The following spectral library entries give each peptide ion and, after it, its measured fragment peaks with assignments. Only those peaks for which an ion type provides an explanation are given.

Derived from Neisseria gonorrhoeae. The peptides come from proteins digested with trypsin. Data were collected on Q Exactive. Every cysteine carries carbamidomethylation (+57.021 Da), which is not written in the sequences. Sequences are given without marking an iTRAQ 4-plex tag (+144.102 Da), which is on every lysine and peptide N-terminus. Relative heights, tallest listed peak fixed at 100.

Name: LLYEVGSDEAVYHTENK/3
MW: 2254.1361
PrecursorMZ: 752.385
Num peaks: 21
110.072 31 immonium H
136.076 32 immonium Y
145.109 77 cleaved tag
258.193 30 b1
291.215 32 y1
371.277 27 b2
405.258 36 y2
506.346 19 a3
534.301 20 y3
534.344 21 b3
635.347 99 y4
663.384 100 b4
754.399 34 y5-H2O
762.453 48 b5
772.408 90 y5
819.476 19 b6
935.470 71 y6
1021.535 34 b8
1034.535 19 y7
1150.575 33 b9
1221.618 31 b10
Confidence: 0.99

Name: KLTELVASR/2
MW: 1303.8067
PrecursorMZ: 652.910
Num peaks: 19
145.109 1 cleaved tag
158.092 1 y1-NH3
175.119 4 y1
245.124 1 y2-NH3
316.162 1 y3-NH3
344.182 1 LTE internal
417.306 2 b1
432.259 1 y4
530.391 1 b2
545.341 4 y5
613.428 1 b3-H2O
674.383 2 y6
760.480 11 b4
775.430 6 y7
873.563 12 b5
888.515 11 y8
972.633 5 b6
1043.680 2 b7
1304.813 100 prec
Confidence: 0.99

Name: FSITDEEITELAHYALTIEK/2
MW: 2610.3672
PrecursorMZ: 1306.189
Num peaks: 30
145.109 20 cleaved tag
291.216 30 y1
292.178 15 b1
379.210 31 b2
402.246 7 y2-H2O
420.257 21 y2
464.298 15 a3
474.285 7 b3-H2O
492.292 29 b3
533.341 17 y3
575.335 7 b4-H2O
593.345 9 b4
634.391 21 y4
708.369 71 b5
747.473 22 y5
818.511 27 y6
837.413 36 b6
966.448 74 b7
981.580 31 y7
1079.535 33 b8
1118.629 40 y8
1162.566 9 b9-H2O
1189.667 23 y9
1291.611 8 b10-H2O
1309.630 21 b10
1422.707 8 b11
1431.778 9 y11
1493.745 7 b12
1532.852 10 y12
2611.375 100 prec
Confidence: 0.99

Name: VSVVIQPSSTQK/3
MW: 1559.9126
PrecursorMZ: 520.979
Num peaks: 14
145.109 37 cleaved tag
244.178 9 b1
291.215 77 y1
331.210 21 b2
402.248 20 y2-NH3
402.287 19 a3
412.267 23 b3-H2O
430.278 96 b3
501.352 10 a4
529.347 100 b4
607.353 21 y4
642.433 16 b5
694.386 30 y5
791.438 47 y6
Confidence: 0.99